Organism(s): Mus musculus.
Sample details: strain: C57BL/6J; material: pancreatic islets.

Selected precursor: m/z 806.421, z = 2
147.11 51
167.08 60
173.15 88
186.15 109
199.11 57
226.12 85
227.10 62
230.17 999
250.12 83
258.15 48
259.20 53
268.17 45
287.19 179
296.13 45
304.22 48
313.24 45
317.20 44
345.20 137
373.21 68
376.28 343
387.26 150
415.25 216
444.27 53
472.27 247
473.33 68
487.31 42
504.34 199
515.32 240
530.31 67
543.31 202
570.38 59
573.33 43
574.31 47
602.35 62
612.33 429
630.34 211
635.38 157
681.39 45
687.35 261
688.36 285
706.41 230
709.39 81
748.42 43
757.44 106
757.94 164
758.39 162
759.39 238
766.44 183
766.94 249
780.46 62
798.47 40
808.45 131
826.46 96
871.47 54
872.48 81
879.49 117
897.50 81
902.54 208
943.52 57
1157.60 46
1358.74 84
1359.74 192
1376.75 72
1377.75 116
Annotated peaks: 376.28 = y1, 504.34 = y2, 635.38 = y3, 706.41 = y4, 902.54 = y6, 287.19 = b1, 415.25 = b2, 472.27 = b3, 543.31 = b4, 487.31 = y2-17, 612.33 = b5-98, 709.39 = b6-98, 808.45 = b7-98, 879.49 = b8-98, 259.20 = a1, 387.26 = a2, 515.32 = a4, 757.44 = p-98^2+, 268.17 = internal-PVA, 230.17 = intact tag, 757.94 = p-98^2+ isotope
Sequences that fit:
  [TMT6plex]-GQGAS[Phospho]PVAMQK[TMT6plex], very strong
Mods: a TMT 6/10/11-plex tag on the N-terminus, phosphorylation on S5 and a TMT 6/10/11-plex tag on K11 | Calculated monoisotopic mass: 1610.8257 Da | Source protein: Vinculin (Vcl, Q64727) | Residues: 342-352 | Protein's organism: Mus musculus | Residues the ladder does not order: P6-V7